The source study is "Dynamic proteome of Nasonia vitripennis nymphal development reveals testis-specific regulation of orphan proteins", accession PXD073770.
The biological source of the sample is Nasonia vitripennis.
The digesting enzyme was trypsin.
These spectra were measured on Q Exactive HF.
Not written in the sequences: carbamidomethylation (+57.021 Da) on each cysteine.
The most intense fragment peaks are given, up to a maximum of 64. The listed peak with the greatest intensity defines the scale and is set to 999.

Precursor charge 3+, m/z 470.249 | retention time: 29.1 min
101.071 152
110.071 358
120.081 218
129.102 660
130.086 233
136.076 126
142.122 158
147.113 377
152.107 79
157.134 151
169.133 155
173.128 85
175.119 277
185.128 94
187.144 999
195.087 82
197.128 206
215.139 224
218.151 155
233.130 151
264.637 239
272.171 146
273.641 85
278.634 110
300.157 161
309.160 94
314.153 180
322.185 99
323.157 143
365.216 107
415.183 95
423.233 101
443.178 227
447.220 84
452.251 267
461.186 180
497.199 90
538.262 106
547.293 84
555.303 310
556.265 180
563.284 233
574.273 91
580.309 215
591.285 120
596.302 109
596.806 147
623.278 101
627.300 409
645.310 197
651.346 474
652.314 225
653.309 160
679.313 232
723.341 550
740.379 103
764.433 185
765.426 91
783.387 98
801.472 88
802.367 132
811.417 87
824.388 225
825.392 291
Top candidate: EGHHIALAQSFAK
Confidence: 99%
Mods: none
Explained intensity: 47%
Bond coverage: 9 of 12
Fragment annotation: 129.102 y1-H2O+, 651.346 y6+, 627.300 b6-H2O+, 147.113 y1+, 110.071 imm H, 452.251 y4+, 130.086 y1-NH3+, 563.284 y5-NH3+, 443.178 b4-H2O+, 120.081 imm F, 580.309 y5+, 645.310 b6+, 764.433 y7+, 556.265 b5-H2O+, 314.153 b6-H2O++, 461.186 b4+, 218.151 y2+, 101.071 imm Q, 596.806 b11++ isotope, 323.157 b6++, 278.634 b5-H2O++, 596.302 b11++, 365.216 y3+, 740.379 b7-H2O+, 322.185 int HIA, 574.273 b5+, 811.417 b8-H2O+